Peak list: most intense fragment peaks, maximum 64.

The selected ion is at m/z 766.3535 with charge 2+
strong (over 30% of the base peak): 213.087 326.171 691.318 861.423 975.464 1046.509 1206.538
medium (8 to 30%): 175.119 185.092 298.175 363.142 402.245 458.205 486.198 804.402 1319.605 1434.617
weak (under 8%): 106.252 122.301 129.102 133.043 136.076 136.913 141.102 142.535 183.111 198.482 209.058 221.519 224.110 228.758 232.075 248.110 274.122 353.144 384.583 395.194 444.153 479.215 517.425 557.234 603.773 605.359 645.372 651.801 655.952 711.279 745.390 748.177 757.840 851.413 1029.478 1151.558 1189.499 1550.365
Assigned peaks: 133.043 -> Imm-C(cam), 175.119 -> y1+, 185.092 -> a2+, 213.087 -> b2+, 232.075 -> C[+57.0215]A internal, 274.122 -> IC[+57.0215] internal, 298.175 -> a3+, 326.171 -> b3+, 402.245 -> y3+, 458.205 -> a4+, 486.198 -> b4+, 557.234 -> b5+, 603.773 -> y10++, 651.801 -> y11-NH3++, 691.318 -> y5+, 711.279 -> b7-NH3+, 757.840 -> p-NH3++, 804.402 -> y6+, 861.423 -> y7+, 975.464 -> y8+, 1029.478 -> y9-NH3+, 1046.509 -> y9+, 1189.499 -> y10-NH3+, 1206.538 -> y10+, 1319.605 -> y11+
Peptide matches:
#1 PDIC[+57.0215]ANGIC[+57.0215]ENLR, 99%
Elemental formula: C61H102N20O22S2
Taxon: Homo sapiens
Measured neutral mass: 1530.692 Da
Stretches of unproven order: P1-D2, C9-E10, N11-L12

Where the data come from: This sample is of Homo sapiens origin. Sample conditions: strain: OVCAR3; material: exosomes from cell culture; health: epithelial ovarian cancer; method: Q Exactive LC-MS/MS. MS2 fragmentation method: HCD.